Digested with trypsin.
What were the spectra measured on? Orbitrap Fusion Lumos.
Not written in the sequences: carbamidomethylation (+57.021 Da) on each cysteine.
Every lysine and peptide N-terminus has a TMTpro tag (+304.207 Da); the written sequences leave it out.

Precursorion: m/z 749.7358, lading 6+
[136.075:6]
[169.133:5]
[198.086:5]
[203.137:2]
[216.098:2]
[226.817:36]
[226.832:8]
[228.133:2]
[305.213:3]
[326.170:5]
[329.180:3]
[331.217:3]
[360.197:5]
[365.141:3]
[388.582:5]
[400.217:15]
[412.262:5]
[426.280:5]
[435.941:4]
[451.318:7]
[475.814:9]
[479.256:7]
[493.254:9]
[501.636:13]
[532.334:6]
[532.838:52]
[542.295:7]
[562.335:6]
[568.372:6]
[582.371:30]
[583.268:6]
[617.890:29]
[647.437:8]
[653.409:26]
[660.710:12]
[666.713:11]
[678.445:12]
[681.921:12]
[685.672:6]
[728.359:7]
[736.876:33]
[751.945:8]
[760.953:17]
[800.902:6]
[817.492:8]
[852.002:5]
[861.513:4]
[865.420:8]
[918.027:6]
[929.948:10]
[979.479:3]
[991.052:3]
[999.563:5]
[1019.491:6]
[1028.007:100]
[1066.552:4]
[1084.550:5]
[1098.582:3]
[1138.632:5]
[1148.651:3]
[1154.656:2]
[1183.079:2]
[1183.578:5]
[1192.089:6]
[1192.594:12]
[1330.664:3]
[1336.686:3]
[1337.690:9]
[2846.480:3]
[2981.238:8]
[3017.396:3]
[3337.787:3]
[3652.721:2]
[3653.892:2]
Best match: KGGVNVAAGTGISNYINTIPVEEQPEYPGNLELERR (confidence 99%)
Modifications: only the fixed ones | Calculated mass: 4492.3847 Da | Intensity explained: 67% | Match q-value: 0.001 | Neutral mass: 4492.371 Da | Residues the ladder does not order: K1-G3, T10-G11, S13-N14, N17-T18, P25-Y27, P28-E34
Annotated peaks:
136.075	imm. Y
198.086	int. NT-H2O
216.098	int. NT
228.133	int. IN
305.213	tag ion
326.170	int. PVE
329.180	int. INT
331.217	y2+
365.141	int. SNY
426.280	b3++
475.814	b4++
532.838	b5++
542.295	y9++
582.371	b6++
583.268	int. PVEEQ
617.890	b7++
653.409	b8++
681.921	b9++
685.672	y17+++
728.359	y12-NH3++
736.876	y12++
751.945	b11-H2O++
760.953	b11++
800.902	y13++
817.492	b12++
852.002	b13-H2O++
865.420	y14++
918.027	b14++
929.948	y15++
979.479	y16++
991.052	b15-NH3++
999.563	b15++
1019.491	y17-NH3++
1028.007	y17++
1066.552	y9-NH3+
1084.550	y18++
1154.656	b18-H2O++
1183.079	y20-H2O++
1183.578	y20-NH3++
1192.089	y20++
1192.594	y20++ iso1